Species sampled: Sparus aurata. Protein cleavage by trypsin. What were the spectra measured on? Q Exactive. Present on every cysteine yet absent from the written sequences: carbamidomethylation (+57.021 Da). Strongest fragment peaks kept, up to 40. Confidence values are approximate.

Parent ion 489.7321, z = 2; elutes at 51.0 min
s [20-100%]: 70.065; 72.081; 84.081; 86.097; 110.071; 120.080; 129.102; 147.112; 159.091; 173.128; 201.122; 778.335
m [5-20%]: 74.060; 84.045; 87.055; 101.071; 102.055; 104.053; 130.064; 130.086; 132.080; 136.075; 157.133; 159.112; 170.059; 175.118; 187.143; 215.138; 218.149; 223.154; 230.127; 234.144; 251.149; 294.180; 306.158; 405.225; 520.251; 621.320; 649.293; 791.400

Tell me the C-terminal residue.
R, that is, arginine.

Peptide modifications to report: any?
No modifications to list.

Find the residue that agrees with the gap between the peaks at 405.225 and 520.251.
gap=115.026; residue=aspartate (D); residue mass=115.027

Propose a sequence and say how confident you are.
SLEEDVMR, very strong, 99%

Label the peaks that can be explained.
175.12 (y1); 306.16 (y2); 405.23 (y3); 520.25 (y4); 649.29 (y5); 778.34 (y6); 201.12 (b2); 173.13 (a2); 72.08 (imm V); 84.05 (imm E-H2O); 86.10 (imm L/I); 102.06 (imm E); 104.05 (imm M)

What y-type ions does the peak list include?
y1, y2, y3, y4, y5 and y6.